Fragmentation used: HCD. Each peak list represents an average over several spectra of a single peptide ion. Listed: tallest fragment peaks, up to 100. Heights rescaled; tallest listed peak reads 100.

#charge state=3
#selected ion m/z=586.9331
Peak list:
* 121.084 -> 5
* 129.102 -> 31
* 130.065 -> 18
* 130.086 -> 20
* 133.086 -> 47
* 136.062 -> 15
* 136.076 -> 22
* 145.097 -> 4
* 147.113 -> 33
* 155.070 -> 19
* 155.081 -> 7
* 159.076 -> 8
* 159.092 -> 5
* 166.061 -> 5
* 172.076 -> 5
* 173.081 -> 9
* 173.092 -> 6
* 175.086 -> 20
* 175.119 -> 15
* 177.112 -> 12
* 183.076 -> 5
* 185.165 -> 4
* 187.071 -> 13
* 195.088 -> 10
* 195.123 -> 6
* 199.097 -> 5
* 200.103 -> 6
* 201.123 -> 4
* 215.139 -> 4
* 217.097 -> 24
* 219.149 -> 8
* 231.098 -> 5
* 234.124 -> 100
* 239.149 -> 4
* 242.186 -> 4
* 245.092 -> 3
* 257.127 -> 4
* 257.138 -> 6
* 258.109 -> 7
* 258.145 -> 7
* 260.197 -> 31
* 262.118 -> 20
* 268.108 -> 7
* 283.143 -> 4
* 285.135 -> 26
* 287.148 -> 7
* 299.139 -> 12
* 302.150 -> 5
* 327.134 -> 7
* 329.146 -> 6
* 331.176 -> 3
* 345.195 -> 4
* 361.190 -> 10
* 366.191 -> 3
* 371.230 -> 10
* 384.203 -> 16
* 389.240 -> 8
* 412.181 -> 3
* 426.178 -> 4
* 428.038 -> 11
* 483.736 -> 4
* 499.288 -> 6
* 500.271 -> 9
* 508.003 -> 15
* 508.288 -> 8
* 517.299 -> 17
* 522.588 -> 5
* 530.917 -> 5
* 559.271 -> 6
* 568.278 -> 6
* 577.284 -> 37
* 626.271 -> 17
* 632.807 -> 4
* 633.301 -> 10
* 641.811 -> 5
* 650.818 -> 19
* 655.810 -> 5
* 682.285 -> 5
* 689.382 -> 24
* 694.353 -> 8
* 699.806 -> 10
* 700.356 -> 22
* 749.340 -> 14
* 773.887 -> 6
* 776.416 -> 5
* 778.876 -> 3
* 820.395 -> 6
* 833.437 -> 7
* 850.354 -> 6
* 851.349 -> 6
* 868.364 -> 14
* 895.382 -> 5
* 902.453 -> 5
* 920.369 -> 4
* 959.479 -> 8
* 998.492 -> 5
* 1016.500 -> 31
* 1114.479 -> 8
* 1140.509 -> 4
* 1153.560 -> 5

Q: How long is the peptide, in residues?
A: Residue count: 16.

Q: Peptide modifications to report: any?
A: Yes. To report: phosphorylation on S8.

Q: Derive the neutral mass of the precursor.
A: 1757.777 Da. Working: subtract the proton mass 1.00728 from the m/z, then multiply by 3.

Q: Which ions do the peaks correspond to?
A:
129.102: y1-H2O
130.086: y1-NH3
145.097: TA-CO internal
147.113: y1
155.081: TA-H2O internal
173.092: TA internal
195.088: HG internal
195.123: y3(2+)
200.103: AQ internal
234.124: a2
242.186: y2-H2O
245.092: b2-NH3
257.138: FH-CO internal
258.109: QE internal
260.197: y2
262.118: b2
285.135: FH internal
329.146: AQE internal
345.195: y6(2+)
361.190: b3
371.230: y3-H2O
384.203: VFH internal
389.240: y3
499.288: y4-H2O
500.271: y4-NH3
517.299: y4
577.284: y12-H3PO4(2+)
626.271: y12(2+)
650.818: y13-H3PO4(2+)
689.382: y6
699.806: y13(2+)
700.356: y14-H3PO4(2+)
749.340: y14(2+)
773.887: y15-H3PO4(2+)
776.416: y7
833.437: y8
902.453: y9-H3PO4
959.479: y10-H3PO4
1016.500: y11-H3PO4
1114.479: y11
1153.560: y12-H3PO4

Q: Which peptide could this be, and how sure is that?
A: NFVFHGGS[+79.9663]GSTAQEIK [98%]